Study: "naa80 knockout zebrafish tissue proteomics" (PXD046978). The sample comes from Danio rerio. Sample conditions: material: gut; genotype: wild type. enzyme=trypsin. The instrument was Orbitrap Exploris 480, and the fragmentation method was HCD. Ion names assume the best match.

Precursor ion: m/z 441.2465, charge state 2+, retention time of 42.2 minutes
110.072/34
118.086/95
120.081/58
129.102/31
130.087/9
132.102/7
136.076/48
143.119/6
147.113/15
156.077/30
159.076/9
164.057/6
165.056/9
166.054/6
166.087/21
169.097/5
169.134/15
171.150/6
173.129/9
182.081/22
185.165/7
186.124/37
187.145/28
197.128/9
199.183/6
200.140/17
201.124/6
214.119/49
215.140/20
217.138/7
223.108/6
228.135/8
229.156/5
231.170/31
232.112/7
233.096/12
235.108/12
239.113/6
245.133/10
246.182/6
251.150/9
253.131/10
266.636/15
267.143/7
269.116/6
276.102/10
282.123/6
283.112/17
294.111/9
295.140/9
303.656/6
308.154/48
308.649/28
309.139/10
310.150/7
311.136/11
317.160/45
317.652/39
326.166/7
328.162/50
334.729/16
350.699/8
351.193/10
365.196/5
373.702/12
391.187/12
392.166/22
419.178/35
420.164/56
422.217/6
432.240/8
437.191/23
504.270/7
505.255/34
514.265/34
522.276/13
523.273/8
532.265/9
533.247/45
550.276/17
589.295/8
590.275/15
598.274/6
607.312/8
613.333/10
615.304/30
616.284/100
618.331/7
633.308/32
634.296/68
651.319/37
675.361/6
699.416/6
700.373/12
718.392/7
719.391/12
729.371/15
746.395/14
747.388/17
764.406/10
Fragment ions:
118.086 y1 +V
231.170 y2 +L
437.191 b4
550.276 b5 +I
651.319 b6 +T
326.166 b6^2
764.406 b7 +L
282.123 b3-H2O
419.178 b4-H2O
420.164 b4-NH3
532.265 b5-H2O
533.247 b5-NH3
266.636 b5-H2O^2
633.308 b6-H2O
634.296 b6-NH3
317.160 b6-H2O^2
317.652 b6-NH3^2
746.395 b7-H2O
747.388 b7-NH3
373.702 b7-H2O^2
522.276 a5
432.240 precursor-H2O^2
365.196 int NHI
422.217 int GNHI
110.072 imm. H
Leading candidate: QGNHITLV (high)
Intensity explained: 36%
Bond coverage: 4 of 7